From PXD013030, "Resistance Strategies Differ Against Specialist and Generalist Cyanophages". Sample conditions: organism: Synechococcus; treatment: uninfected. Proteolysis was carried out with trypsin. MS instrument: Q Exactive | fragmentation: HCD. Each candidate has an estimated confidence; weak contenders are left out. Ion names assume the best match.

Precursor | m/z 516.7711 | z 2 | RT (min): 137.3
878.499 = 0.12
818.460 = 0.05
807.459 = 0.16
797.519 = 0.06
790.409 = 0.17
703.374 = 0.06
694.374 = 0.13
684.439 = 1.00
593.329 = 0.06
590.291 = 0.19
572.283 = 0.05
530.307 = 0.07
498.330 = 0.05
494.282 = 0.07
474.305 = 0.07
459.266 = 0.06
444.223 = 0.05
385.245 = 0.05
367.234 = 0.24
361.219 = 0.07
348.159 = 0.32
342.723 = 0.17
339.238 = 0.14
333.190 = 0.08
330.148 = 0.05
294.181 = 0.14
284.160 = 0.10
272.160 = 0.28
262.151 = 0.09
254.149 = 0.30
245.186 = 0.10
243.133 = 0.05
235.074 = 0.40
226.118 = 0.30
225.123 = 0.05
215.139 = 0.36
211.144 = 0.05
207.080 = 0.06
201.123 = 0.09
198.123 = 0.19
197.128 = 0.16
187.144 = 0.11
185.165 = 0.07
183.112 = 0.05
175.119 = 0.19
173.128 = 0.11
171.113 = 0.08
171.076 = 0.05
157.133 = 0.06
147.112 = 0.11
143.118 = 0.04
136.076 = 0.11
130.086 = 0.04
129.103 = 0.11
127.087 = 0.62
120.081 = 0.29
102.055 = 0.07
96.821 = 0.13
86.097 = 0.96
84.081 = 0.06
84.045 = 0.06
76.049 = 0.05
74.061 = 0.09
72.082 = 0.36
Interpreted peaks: imm. E-H2O = 84.045, imm. K-NH3 = 84.081, imm. L/I = 86.097, a1 = 102.055, y1-H2O = 129.103, y1-NH3 = 130.086, y1 = 147.112, a2 = 215.139, b2-H2O = 225.123, b2 = 243.133, y2 = 333.190, y3-NH3 = 444.223, y4-H2O = 572.283, y4 = 590.291, y5 = 703.374, y6 = 790.409
Peptide candidates:
#1 ELSLEQWK: high
Molecular formula: C47H73N11O15; Monoisotopic mass: 1031.5288 Da; Mass error: -1.1 ppm; Explained intensity: 24%; Bond coverage: 5 of 7; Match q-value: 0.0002; Residues the ladder does not order: E1-L2, E5-Q6